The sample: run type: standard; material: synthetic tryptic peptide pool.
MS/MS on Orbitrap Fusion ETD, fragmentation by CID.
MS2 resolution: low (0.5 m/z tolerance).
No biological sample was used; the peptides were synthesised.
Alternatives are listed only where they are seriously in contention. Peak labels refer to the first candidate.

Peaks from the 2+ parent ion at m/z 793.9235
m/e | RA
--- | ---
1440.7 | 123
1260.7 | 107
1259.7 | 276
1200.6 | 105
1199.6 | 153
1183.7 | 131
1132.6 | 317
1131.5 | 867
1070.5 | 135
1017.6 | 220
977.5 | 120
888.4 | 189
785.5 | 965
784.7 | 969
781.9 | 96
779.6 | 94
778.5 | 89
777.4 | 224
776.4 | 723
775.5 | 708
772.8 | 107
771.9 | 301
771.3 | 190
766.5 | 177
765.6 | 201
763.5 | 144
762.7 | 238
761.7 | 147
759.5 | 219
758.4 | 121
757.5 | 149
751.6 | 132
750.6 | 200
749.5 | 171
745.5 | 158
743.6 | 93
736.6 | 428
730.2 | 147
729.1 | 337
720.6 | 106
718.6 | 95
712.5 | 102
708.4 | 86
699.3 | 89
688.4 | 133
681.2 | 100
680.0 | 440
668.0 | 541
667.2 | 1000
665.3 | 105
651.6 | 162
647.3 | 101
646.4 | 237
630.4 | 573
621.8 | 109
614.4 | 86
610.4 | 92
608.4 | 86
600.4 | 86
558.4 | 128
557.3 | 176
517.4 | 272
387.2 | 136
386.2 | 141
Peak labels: 517.4 = y4, 646.4 = y5 +E, 759.5 = y6 +L, 888.4 = y7 +E, 1017.6 = y8 +E, 1131.5 = y9 +N, 1259.7 = y10 +K, 630.4 = y10^2, 680.0 = y11^2 +V, 736.6 = y12^2 +L, 699.3 = b6, 1070.5 = b9 +ELE, 1183.7 = b10 +I, 1440.7 = b12 +QE, 386.2 = y3-18, 784.7 = precursor-18^2, 647.3 = y5 M+1, 1132.6 = y9 M+1, 1260.7 = y10 M+1
Peptide call: DLVKNEELEIQEK
Estimated probability: 99%
Runners-up: none
PTMs: none
Precursor error: +7.9 ppm
Matched intensity: 38%
Cleavages seen: 11 of 12
Residues the ladder does not order: Q11-E12